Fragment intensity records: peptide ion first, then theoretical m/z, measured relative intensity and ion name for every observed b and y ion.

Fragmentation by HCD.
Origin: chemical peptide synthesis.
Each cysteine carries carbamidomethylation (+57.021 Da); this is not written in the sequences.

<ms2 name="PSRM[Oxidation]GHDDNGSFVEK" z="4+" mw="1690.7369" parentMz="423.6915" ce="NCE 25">
<x>147.113 185.092 188.116 261.650 266.450 276.155 304.792 305.166 341.193 341.658 342.807 361.814 375.224 390.825 399.172 451.191 456.685 503.225 513.707 522.292 532.235 542.217 585.733 609.324 659.267 666.346 682.309 780.389 797.336 1010.443</x>
<relInt>27.1 1.6 7.3 19.5 2.4 34.2 16.8 4.3 0.9 4.8 24.9 20.6 75.0 4.2 6.3 3.6 26.6 1.0 30.2 81.4 5.7 100.0 39.1 17.4 7.4 8.1 1.5 3.3 1.4 0.8</relInt>
<assignment>"y1" "b2" "y3 2+" "y4 2+" "b7 3+" "y2" "b8 3+" "y5 2+" "b3" "b6 2+" "b9 3+" "b10 3+" "y3" "b11 3+" "b7 2+" "y12 3+" "b8 2+" "y13 3+" "b9 2+" "y4" "y14 3+" "b10 2+" "b11 2+" "y5" "b12 2+" "y6" "b6" "y7" "b7" "y9"</assignment>
</ms2>

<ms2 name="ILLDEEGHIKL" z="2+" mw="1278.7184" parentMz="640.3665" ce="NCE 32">
<x>132.102 227.175 260.197 455.286 527.282 567.361 696.404 825.446 907.452 940.473 1020.536 1053.557 1166.642</x>
<relInt>10.6 84.0 31.3 6.9 22.0 11.4 6.5 19.4 17.5 58.9 9.8 100.0 19.8</relInt>
<assignment>"y1" "b2" "y2" "b4" "y9 2+" "y5" "y6" "y7" "b8" "y8" "b9" "y9" "y10"</assignment>
</ms2>

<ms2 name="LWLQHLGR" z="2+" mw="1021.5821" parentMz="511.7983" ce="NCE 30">
<x>175.119 232.140 241.645 300.171 305.675 345.224 362.217 413.255 455.256 482.283 610.342 723.426 909.505</x>
<relInt>12.7 17.2 2.2 44.9 1.4 8.4 21.5 4.3 32.5 30.6 45.8 100.0 18.0</relInt>
<assignment>"y1" "y2" "y4 2+" "b2" "y5 2+" "y3" "y6 2+" "b3" "y7 2+" "y4" "y5" "y6" "y7"</assignment>
</ms2>

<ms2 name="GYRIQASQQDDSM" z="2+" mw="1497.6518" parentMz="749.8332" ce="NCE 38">
<x>150.058 221.092 237.090 345.190 377.193 388.706 490.277 595.203 618.336 689.373 776.405 904.464 1032.522 1147.549 1262.576</x>
<relInt>91.0 13.0 87.2 5.5 84.0 5.0 26.4 3.8 100.0 65.3 60.7 61.3 22.8 42.3 46.2</relInt>
<assignment>"y1" "b2" "y2" "b6 2+" "b3" "b7 2+" "b4" "y5" "b5" "b6" "b7" "b8" "b9" "b10" "b11"</assignment>
</ms2>

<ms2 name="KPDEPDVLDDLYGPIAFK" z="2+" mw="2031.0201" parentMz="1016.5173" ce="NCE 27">
<x>147.113 226.155 294.181 341.182 365.218 470.225 575.355 632.377 781.373 869.930 894.457 908.524 952.470 1009.484 1023.551 1124.511 1138.578 1237.595 1251.662 1350.730 1400.658 1457.679 1562.810 1691.853 1738.853 1806.880</x>
<relInt>15.1 50.3 27.5 33.3 41.9 60.0 16.0 61.5 22.0 17.0 19.4 39.4 70.6 18.9 36.3 15.8 20.6 24.2 24.7 20.1 52.4 34.1 100.0 29.8 15.0 42.8</relInt>
<assignment>"y1" "b2" "y2" "b3" "y3" "b4" "y5" "y6" "b7" "b16 2+" "b8" "y8" "y17 2+" "b9" "y9" "b10" "y10" "b11" "y11" "y12" "b12" "b13" "y14" "y15" "b16" "y16"</assignment>
</ms2>

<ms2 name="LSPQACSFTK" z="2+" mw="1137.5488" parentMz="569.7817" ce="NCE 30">
<x>147.113 201.123 248.160 395.229 421.197 469.724 482.261 513.240 642.292 713.329 841.387 938.440 1025.472</x>
<relInt>3.1 6.6 2.7 0.8 1.2 100.0 2.3 5.3 4.9 20.9 10.8 18.6 2.2</relInt>
<assignment>"y1" "b2" "y2" "y3" "y7 2+" "y8 2+" "y4" "y9 2+" "y5" "y6" "y7" "y8" "y9"</assignment>
</ms2>

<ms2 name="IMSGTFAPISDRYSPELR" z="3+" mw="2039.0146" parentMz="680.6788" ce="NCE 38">
<x>175.119 245.132 288.203 460.751 514.298 601.330 666.849 702.367 764.394 775.902 854.936 898.452 920.495 963.973</x>
<relInt>100.0 21.1 92.0 31.2 13.8 8.9 25.0 21.9 17.2 15.6 14.8 51.4 6.6 13.3</relInt>
<assignment>"y1" "b2" "y2" "y7 2+" "y4" "y5" "y11 2+" "y12 2+" "y6" "y13 2+" "y15 2+" "y16 2+" "y7" "y17 2+"</assignment>
</ms2>

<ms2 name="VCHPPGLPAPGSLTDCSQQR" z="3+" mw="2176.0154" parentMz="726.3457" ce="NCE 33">
<x>175.119 260.106 303.178 381.192 397.165 397.167 429.718 431.236 447.690 465.237 494.218 518.268 542.274 585.790 624.786 648.292 660.304 678.299 708.830 761.376 793.326 842.410 858.429 890.936 894.373 929.466 1007.457 1083.540 1094.490 1151.511 1170.572 1248.564 1319.601 1416.654</x>
<relInt>14.2 1.1 10.0 1.7 22.5 22.5 13.6 7.6 5.2 7.0 4.2 18.0 4.9 7.2 80.4 9.0 4.4 56.8 5.0 73.0 58.0 5.8 4.0 5.4 100.0 79.9 21.0 4.7 17.7 33.6 6.4 38.7 5.5 1.6</relInt>
<assignment>"y1" "b2" "y2" "b7 2+" "b3" "y6 2+" "b8 2+" "y3" "y7 2+" "b9 2+" "b4" "y4" "b11 2+" "b12 2+" "y11 2+" "b6" "y12 2+" "y5" "y13 2+" "b7" "y6" "y16 2+" "b8" "y17 2+" "y7" "b9" "y8" "b11" "y9" "y10" "b12" "y11" "y12" "y13"</assignment>
</ms2>

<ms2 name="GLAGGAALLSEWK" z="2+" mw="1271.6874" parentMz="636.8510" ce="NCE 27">
<x>147.113 171.113 242.150 299.171 333.192 356.193 388.221 423.740 427.230 459.258 462.235 487.769 498.267 516.280 549.267 551.798 608.340 611.351 662.351 724.435 775.435 811.467 846.472 917.509 940.510 974.531 1031.552 1102.589 1126.589</x>
<relInt>10.0 100.0 34.1 12.0 25.7 8.8 0.4 1.0 14.2 0.7 9.4 1.4 10.6 2.2 44.1 16.3 1.6 9.0 37.6 4.2 32.3 1.2 46.7 15.7 0.8 25.3 61.0 43.8 0.8</relInt>
<assignment>"y1" "b2" "b3" "b4" "y2" "b5" "y6 2+" "y7 2+" "b6" "y8 2+" "y3" "y9 2+" "b7" "y10 2+" "y4" "y11 2+" "y12 2+" "b8" "y5" "b9" "y6" "b10" "y7" "y8" "b11" "y9" "y10" "y11" "b12"</assignment>
</ms2>